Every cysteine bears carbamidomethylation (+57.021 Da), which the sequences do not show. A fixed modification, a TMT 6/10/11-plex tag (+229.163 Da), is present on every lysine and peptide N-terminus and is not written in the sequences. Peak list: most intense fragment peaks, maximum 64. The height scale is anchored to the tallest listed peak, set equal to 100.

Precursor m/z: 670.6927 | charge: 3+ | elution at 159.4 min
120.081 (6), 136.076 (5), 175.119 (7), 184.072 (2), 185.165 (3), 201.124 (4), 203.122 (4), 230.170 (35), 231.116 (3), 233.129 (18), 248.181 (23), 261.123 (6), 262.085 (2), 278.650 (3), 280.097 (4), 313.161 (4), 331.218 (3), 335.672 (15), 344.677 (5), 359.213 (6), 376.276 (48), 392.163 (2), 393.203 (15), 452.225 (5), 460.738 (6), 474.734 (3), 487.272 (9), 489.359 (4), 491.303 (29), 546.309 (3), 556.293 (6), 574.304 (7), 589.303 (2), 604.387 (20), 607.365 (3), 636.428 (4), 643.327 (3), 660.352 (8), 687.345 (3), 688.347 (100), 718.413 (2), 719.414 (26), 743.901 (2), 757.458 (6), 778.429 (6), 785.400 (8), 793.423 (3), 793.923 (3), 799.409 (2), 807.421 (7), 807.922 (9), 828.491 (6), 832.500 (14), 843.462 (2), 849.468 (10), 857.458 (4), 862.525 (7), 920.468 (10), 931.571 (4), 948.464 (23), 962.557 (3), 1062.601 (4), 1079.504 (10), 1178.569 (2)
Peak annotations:
| m/z | ion |
|---|---|
| 136.076 | Y immonium |
| 203.122 | int(MV-CO) |
| 230.170 | tag ion |
| 231.116 | int(MV) |
| 233.129 | int(PY-CO) |
| 261.123 | int(PY) |
| 331.218 | a(1)+ |
| 359.213 | b(1)+ |
| 376.276 | y(1)+ |
| 392.163 | int(PYM) |
| 487.272 | b(2)+ |
| 491.303 | y(2)+ |
| 546.309 | a(3)+ |
| 556.293 | b(3)-H2O+ |
| 574.304 | b(3)+ |
| 604.387 | y(3)+ |
| 660.352 | a(4)+ |
| 688.347 | b(4)+ |
| 719.414 | y(4)+ |
| 785.400 | b(5)+ |
| 832.500 | y(5)+ |
| 920.468 | a(6)+ |
| 931.571 | y(6)+ |
| 948.464 | b(6)+ |
| 1062.601 | y(7)+ |
| 1079.504 | b(7)+ |
| 1178.569 | b(8)+ |
Candidate peptides:
1. EQSNPYMVLDIDK [99%]
Error: +0.9 ppm | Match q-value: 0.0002 | Source protein: Rho-associated protein kinase 2 (ROCK2, O75116) | Protein's organism: Homo sapiens | Measured neutral mass: 2009.056 Da | Order taken from the database: none

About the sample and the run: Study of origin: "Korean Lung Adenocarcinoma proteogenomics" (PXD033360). The sample was obtained from Homo sapiens. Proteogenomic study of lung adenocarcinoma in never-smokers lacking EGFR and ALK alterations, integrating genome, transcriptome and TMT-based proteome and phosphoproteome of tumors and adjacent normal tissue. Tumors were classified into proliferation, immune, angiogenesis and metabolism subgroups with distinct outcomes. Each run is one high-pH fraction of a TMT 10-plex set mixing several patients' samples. The sample: material: lung tissue; clinical group: never-smoker lung adenocarcinoma without EGFR or ALK alteration; extract: tryptic peptides, high-pH reversed-phase fraction, global proteome; fraction: 9. Peptides were produced with trypsin as the protease. MS2 spectra: HCD, acquired on Q Exactive.